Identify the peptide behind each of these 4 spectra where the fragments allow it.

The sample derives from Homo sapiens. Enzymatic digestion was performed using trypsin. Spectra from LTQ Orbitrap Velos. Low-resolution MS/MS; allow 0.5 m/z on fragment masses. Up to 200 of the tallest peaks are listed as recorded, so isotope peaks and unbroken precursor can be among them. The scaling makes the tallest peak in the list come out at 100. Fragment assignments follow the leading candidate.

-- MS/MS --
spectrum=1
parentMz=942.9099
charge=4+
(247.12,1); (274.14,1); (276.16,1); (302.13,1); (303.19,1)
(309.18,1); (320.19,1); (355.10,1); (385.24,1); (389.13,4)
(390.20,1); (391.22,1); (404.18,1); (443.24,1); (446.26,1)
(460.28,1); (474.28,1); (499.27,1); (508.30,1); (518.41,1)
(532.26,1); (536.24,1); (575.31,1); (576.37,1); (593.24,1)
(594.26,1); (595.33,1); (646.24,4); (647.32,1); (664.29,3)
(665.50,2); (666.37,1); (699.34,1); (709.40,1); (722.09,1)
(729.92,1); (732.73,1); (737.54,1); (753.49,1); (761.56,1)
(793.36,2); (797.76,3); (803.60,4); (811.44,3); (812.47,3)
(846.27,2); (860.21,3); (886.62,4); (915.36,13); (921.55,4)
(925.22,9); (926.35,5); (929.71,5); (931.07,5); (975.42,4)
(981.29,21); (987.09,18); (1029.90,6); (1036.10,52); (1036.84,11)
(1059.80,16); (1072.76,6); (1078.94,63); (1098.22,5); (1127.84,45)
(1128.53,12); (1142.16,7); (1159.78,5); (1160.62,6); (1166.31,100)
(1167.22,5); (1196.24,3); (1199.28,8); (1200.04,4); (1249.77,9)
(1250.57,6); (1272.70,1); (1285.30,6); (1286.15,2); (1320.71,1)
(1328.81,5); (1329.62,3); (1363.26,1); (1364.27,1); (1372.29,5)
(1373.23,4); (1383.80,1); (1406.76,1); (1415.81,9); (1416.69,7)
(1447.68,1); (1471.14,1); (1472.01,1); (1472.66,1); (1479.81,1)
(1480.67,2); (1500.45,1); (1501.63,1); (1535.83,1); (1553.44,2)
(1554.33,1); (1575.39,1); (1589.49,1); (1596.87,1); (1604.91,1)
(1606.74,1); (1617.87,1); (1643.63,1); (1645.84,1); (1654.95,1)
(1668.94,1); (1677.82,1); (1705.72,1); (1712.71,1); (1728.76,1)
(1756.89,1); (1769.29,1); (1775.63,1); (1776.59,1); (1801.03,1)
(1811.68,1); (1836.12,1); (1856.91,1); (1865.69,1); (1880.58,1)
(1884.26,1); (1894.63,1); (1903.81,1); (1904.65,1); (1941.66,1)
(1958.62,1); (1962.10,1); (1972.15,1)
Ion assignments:
389.13 → b3+
390.20 → b3+ M+1
646.24 → b6-H2O+
647.32 → b6-H2O+ M+1
664.29 → b6+
803.60 → y13++
811.44 → b7+
860.21 → y14++
915.36 → y24+++ or y8-H2O+
987.09 → y26+++
1036.10 → y27+++
1059.80 → y28+++
1078.94 → y29+++
1098.22 → y18++
1127.84 → y30+++
1166.31 → y31+++
1199.28 → y20++
1249.77 → y21++
1285.30 → y22++
1328.81 → y23++
1372.29 → y24++
1415.81 → y25++
ID: SWDFGAFQSSSATDSSMEEIFQHLM(+15.99)AYHQEASK
Confidence in the match: moderate
Other candidates: SWDFGAFQSSSATDSSM(+15.99)EEIFQHLMAYHQEASK (very low)
Localization is not certain.
From protein: Interferon-induced GTP-binding protein Mx1 (MX1, P20591); Observed mass: 3767.610 Da

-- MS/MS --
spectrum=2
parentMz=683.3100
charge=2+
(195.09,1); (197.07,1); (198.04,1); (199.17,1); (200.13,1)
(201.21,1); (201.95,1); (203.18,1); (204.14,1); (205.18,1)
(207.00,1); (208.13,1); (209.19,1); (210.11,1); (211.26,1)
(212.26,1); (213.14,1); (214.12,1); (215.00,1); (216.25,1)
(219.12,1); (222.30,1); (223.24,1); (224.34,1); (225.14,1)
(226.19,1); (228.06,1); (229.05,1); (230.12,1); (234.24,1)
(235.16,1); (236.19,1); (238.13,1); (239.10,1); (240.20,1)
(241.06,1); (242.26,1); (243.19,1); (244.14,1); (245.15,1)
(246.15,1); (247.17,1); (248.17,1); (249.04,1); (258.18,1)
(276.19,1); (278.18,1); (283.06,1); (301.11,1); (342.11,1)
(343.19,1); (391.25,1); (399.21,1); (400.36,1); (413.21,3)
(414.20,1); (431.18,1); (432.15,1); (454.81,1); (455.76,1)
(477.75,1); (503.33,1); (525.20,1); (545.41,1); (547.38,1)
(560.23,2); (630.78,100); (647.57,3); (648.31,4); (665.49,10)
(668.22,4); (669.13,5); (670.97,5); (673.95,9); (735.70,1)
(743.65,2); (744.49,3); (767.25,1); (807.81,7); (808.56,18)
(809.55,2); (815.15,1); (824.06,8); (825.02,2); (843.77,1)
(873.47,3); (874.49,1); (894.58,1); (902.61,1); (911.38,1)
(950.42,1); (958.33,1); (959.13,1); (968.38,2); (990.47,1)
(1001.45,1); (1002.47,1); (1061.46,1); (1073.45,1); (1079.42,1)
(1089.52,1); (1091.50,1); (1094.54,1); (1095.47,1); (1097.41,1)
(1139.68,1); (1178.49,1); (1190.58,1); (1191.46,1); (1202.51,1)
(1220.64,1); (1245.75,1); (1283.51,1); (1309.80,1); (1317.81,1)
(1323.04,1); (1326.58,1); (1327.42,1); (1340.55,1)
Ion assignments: none made
ID: unknown
Observed mass: 1364.605 Da

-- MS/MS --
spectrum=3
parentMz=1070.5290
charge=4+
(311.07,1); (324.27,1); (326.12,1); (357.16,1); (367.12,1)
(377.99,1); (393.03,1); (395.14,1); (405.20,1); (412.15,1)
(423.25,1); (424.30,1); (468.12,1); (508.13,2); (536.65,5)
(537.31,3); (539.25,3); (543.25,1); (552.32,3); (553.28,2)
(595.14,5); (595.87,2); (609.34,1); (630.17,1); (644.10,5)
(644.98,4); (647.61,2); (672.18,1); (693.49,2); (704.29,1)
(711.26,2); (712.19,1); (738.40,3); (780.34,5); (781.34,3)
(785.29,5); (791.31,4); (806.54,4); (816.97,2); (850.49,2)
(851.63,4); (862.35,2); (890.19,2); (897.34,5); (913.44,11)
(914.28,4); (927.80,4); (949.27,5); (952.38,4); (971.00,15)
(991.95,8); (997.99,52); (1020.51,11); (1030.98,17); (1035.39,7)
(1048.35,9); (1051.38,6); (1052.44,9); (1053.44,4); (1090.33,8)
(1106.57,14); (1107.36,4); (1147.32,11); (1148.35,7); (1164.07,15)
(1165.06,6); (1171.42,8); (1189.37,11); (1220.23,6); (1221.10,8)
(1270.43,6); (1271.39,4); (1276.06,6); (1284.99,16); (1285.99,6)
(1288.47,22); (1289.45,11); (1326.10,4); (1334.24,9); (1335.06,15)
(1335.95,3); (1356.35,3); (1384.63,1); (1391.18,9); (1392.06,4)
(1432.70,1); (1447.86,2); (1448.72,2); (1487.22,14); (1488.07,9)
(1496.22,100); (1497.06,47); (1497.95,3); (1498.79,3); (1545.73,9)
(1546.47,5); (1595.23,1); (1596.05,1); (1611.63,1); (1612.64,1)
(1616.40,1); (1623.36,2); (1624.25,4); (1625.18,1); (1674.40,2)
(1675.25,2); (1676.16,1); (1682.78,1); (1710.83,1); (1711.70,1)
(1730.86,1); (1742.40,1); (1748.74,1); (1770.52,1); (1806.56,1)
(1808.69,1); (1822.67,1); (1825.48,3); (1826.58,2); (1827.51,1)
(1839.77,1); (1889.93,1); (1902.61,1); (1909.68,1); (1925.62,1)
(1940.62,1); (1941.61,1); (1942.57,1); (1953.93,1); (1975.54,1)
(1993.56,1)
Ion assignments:
997.99 → b26+++
1030.98 → y26+++
1171.42 → b11-H2O+
1189.37 → b11+
1284.99 → y22++
1288.47 → y11+
1289.45 → y11+ M+1
1334.24 → y23++
1391.18 → y24++
1487.22 → b26-H2O++
1496.22 → b26++
1545.73 → y26++
ID: HLQVFGMFASAYM(+15.99)LVVMTADRYIAVC(+57.02)HPLKTLQQPAR
Confidence in the match: very low
Other candidates: YLYLDFVPVTYMLPADYNLFVEEFRKSPSSTWIM(+15.99)K (very low)
Different peptides fit this precursor.
Observed mass: 4278.087 Da

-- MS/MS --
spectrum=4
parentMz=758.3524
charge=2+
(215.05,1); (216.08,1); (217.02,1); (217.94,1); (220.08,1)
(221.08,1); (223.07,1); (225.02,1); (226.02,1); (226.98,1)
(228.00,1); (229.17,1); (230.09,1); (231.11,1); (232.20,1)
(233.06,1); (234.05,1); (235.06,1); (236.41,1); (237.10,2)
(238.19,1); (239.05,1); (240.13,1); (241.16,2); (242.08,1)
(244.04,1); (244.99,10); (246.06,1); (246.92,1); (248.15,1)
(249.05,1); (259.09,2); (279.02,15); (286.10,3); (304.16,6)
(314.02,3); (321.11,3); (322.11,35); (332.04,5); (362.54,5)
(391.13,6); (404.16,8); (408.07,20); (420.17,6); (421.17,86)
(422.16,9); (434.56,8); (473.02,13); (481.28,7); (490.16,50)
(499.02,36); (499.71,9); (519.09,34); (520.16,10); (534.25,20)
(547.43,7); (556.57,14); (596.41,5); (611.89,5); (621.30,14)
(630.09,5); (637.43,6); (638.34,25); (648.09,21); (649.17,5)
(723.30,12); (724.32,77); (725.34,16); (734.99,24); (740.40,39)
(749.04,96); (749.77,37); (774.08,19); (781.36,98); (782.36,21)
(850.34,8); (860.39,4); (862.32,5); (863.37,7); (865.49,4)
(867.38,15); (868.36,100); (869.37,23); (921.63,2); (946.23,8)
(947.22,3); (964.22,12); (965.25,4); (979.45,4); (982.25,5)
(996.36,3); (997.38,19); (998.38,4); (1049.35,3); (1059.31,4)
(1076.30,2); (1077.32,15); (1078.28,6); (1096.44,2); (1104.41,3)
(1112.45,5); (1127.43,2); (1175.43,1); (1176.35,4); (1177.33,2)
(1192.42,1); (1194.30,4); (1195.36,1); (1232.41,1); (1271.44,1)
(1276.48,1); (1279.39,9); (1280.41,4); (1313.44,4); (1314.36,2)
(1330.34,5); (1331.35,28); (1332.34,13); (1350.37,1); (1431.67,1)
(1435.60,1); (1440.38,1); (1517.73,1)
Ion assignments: none made
ID: unassigned
Observed mass: 1514.690 Da